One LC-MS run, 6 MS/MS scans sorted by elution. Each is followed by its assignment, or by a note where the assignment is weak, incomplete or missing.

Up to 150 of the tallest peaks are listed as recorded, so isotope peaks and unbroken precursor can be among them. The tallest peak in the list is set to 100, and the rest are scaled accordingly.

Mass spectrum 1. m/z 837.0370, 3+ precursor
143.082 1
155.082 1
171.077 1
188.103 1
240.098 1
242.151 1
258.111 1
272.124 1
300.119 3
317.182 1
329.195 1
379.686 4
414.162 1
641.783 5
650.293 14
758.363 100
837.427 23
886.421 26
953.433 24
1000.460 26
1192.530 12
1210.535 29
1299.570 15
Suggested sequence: GDAGPAGP(+15.99)KGEP(+15.99)GSP(+15.99)GENGAP(+15.99)GQMGPR (very low); or GDAGP(+15.99)AGPKGEP(+15.99)GSP(+15.99)GENGAP(+15.99)GQMGPR (very low)
Precursor neutral mass: 2508.089 Da
Annotation (best match):
143.082,int. GP(+15.99)-CO
155.082,int. GP
171.077,int. GP(+15.99)
240.098,int. P(+15.99)GS-H2O
242.151,int. P(+15.99)K
258.111,int. P(+15.99)GS
300.119,int. GEP(+15.99)
329.195,y3
379.686,y7^2+
414.162,int. P(+15.99)GEN
641.783,y13-NH3^2+
650.293,y13^2+
758.363,y7
886.421,y9
953.433,b11
1000.460,y10
1192.530,b14-H2O
1210.535,b14
1299.570,y13

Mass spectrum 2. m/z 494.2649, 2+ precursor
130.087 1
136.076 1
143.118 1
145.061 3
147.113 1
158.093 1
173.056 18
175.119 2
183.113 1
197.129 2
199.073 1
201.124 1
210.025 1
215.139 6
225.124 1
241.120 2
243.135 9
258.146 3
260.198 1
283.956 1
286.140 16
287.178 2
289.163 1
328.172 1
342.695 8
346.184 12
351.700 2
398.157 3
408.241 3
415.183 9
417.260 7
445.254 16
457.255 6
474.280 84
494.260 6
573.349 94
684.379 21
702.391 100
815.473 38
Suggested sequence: (+43.01)-EIEVGGGRK (fairly high)
Share of listed intensity explained: 90%
Protein's organism: Homo sapiens
Precursor neutral mass: 986.515 Da
Stretches of unproven order: G6-R8
Annotation:
130.087,y1-NH3
145.061,a1
147.113,y1
173.056,b1
215.139,int. IE-CO
225.124,int. IE-H2O
243.135,int. IE
258.146,a2
286.140,b2
287.178,y6^2+
328.172,int. GGGR
342.695,y7-H2O^2+
351.700,y7^2+
408.241,y8^2+
415.183,b3
417.260,y4
457.255,y5-NH3
474.280,y5
573.349,y6
684.379,y7-H2O
702.391,y7
815.473,y8

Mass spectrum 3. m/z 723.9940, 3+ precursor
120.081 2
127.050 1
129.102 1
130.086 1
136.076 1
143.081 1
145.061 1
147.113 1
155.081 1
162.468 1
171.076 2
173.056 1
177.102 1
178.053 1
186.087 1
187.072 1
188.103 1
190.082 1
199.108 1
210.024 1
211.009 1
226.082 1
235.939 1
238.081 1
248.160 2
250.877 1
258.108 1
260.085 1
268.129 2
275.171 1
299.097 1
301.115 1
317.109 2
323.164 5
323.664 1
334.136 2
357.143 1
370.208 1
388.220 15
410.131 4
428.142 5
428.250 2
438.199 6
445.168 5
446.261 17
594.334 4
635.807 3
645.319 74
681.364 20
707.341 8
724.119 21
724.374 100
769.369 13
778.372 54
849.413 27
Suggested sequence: GSDGQP(+15.99)GPP(+15.99)GPP(+15.99)GTAGFP(+15.99)GSP(+15.99)GAK (very low)
Precursor neutral mass: 2168.960 Da
Annotation:
120.081,imm. F
127.050,b2-H2O
129.102,y1-H2O
130.086,y1-NH3
143.081,int. P(+15.99)G-CO
145.061,b2
147.113,y1
155.081,int. GP
171.076,int. P(+15.99)G
173.056,int. DG
186.087,int. GQ
258.108,int. P(+15.99)GS
260.085,b3
268.129,int. P(+15.99)GP
275.171,y3
299.097,b4-H2O
301.115,int. DGQ
317.109,b4
323.164,y7^2+
323.664,y7^2+ 13C
370.208,y4-H2O
388.220,y4
428.142,b5-NH3
438.199,int. P(+15.99)GPP(+15.99)G
445.168,b5
635.807,y14-H2O^2+
645.319,y7
769.369,y17-H2O^2+
778.372,y17^2+
849.413,y9

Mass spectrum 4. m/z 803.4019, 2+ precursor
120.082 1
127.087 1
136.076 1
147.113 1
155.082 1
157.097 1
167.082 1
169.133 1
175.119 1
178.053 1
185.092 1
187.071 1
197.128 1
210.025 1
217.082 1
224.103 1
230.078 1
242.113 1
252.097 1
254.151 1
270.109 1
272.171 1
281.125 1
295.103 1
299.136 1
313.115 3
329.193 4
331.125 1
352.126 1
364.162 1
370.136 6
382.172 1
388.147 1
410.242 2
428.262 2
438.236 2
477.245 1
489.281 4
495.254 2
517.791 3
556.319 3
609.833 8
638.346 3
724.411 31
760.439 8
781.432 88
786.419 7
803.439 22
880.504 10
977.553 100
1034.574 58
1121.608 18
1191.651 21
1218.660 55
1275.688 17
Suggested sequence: (+43.01)-GETGPSGPVGPAGAVGPR (fairly high)
Share of listed intensity explained: 87%
Protein's organism: Homo sapiens
Precursor neutral mass: 1604.789 Da
Stretches of unproven order: G1-E2, P11-A12, G13-A14
Annotation:
127.087,int. GP-CO
155.082,int. GP
157.097,int. VG
167.082,int. PS-H2O
169.133,int. PV-CO
175.119,y1
185.092,int. PS
197.128,int. PV
224.103,int. GPS-H2O
230.078,b2
242.113,int. GPS
254.151,int. GPV
272.171,y2
299.136,int. GPSG
313.115,b3-H2O
329.193,y3
331.125,b3
370.136,b4-H2O
388.147,b4
428.262,y4
438.236,int. PSGPV
489.281,y11^2+
495.254,int. PSGPVG
517.791,y12^2+
556.319,y6
609.833,y14^2+
638.346,y15^2+
724.411,y8
781.432,y9
880.504,y10
977.553,y11
1034.574,y12
1121.608,y13
1218.660,y14
1275.688,y15

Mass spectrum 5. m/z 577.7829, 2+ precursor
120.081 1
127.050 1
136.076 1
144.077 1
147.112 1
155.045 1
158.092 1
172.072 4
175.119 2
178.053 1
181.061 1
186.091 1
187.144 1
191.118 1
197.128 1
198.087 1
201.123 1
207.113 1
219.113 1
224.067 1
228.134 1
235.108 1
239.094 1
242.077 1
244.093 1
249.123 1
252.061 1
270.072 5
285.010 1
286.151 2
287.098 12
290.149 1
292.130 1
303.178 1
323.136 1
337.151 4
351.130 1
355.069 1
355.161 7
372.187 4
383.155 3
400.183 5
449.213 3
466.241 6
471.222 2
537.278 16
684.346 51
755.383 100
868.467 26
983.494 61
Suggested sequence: (+43.01)-QDIAFAYQR (fairly high)
Share of listed intensity explained: 94%
Protein's organism: Homo sapiens
Precursor neutral mass: 1153.551 Da
Stretches of unproven order: none
Annotation:
120.081,imm. F
136.076,imm. Y
144.077,a1
158.092,y1-NH3
172.072,b1
175.119,y1
191.118,int. AF-CO
207.113,int. AY-CO
219.113,int. AF
235.108,int. AY
270.072,b2-NH3
286.151,y2-NH3
287.098,b2
290.149,int. AFA
292.130,int. YQ
303.178,y2
372.187,a3
383.155,b3-NH3
400.183,b3
449.213,y3-NH3
466.241,y3
471.222,b4
537.278,y4
684.346,y5
755.383,y6
868.467,y7
983.494,y8

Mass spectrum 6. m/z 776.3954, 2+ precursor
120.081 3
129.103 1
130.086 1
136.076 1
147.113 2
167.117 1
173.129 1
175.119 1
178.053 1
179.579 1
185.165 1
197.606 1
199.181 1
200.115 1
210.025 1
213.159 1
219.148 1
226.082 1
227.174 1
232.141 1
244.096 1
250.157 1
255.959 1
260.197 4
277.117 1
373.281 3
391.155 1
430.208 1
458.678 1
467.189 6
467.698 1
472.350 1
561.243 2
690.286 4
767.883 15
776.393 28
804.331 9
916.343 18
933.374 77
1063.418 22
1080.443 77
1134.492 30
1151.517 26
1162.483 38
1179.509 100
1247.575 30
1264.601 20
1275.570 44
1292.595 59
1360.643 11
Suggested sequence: (+43.01)-RTEMENEFVLIK (very low)
Precursor neutral mass: 1550.776 Da
Annotation:
120.081,imm. F
129.103,y1-H2O
130.086,y1-NH3
147.113,y1
185.165,int. VL-CO
199.181,int. LI-CO
200.115,b1
213.159,int. VL
227.174,int. LI
260.197,y2
277.117,int. EF
373.281,y3
430.208,b3
458.678,b7-NH3^2+
467.189,b7^2+
472.350,y4
561.243,b4
690.286,b5
767.883,precursor-NH3^2+
776.393,precursor^2+
804.331,b6
916.343,b7-NH3
933.374,b7
1063.418,b8-NH3
1080.443,b8
1151.517,a9
1162.483,b9-NH3
1179.509,b9
1264.601,a10
1275.570,b10-NH3
1292.595,b10

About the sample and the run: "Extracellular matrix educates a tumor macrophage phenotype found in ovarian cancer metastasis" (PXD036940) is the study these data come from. The specimen is from Homo sapiens. The sample: clinical group: ovarian cancer metastasis; extract: ECM enrichment, urea solubilization, trypsin digest. Proteolysis: trypsin. Spectra from Q Exactive.